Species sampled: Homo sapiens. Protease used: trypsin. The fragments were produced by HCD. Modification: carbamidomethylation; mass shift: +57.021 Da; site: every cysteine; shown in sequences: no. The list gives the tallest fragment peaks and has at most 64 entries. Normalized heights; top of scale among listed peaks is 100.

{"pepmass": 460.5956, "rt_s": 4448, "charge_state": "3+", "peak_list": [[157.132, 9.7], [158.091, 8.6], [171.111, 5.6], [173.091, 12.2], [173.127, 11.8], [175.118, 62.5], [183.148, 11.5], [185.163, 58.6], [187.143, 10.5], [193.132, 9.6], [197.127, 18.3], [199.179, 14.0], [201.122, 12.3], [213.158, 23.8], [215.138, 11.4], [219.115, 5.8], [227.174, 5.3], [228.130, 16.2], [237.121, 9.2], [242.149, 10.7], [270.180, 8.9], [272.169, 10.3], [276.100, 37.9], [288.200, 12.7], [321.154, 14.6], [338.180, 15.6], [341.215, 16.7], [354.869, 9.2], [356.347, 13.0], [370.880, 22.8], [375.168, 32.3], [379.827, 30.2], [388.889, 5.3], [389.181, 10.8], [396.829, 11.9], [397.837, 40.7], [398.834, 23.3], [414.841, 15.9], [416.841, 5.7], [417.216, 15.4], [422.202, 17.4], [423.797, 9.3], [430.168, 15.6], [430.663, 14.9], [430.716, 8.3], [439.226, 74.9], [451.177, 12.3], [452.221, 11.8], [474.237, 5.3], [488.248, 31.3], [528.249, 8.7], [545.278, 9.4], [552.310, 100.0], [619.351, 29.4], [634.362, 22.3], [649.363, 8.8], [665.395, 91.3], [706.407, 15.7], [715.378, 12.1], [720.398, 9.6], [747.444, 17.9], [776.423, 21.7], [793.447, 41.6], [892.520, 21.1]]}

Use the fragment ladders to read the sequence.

The 3+ precursor at m/z 460.5956 corresponds to a neutral mass of 1378.765 Da.

y ladder from the C-terminus, baseline water + proton = 19.018:
y1 175.118: +156.100 = R
y2 338.180: +163.062 = Y
y3 439.226: +101.046 = T
y4 552.310: +113.084 = L/I
y5 665.395: +113.085 = L/I
y6 793.447: +128.052 = Q
y7 892.520: +99.073 = V
MH+ exceeds the last y ion by 487.25, corresponding to unidentified residues

Here is the b series, read from the N-terminus and starting from a proton (1.007):
b2 213.158: +212.151 = a mass that would fit L/I + V
b3 270.180: +57.022 = G
b4 341.215: +71.035 = A
b5 488.248: +147.033 = M(+15.99)
b7 715.378: +227.130 = a mass that would fit A + R, or L/I + N, or Q + V

Putting the steps together: {212.151}GAM(ox)VQLLTYR. This is not a full sequence. L = Leu or Ile.

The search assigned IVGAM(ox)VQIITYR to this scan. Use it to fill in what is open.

Gap 212.151 -> IV (212.152)
Peptide mass: 1378.764 Da (calculated).

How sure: 0.99
Peak labels: y1-NH3 (158.091) | y1 (175.118) | a2 (185.163) | int. IT-CO (187.143) | int. IT-H2O (197.127) | int. II-CO (199.179) | b2 (213.158) | int. IT (215.138) | int. II (227.174) | int. VQ (228.130) | int. QI (242.149) | b3 (270.180) | int. GAM(ox) (276.100) | y2-NH3 (321.154) | y2 (338.180) | b4 (341.215) | int. M(ox)VQ (375.168) | y3-NH3 (422.202) | y3 (439.226) | b5 (488.248) | y4 (552.310) | y5 (665.395) | b7 (715.378) | y6-NH3 (776.423) | y6 (793.447) | y7 (892.520)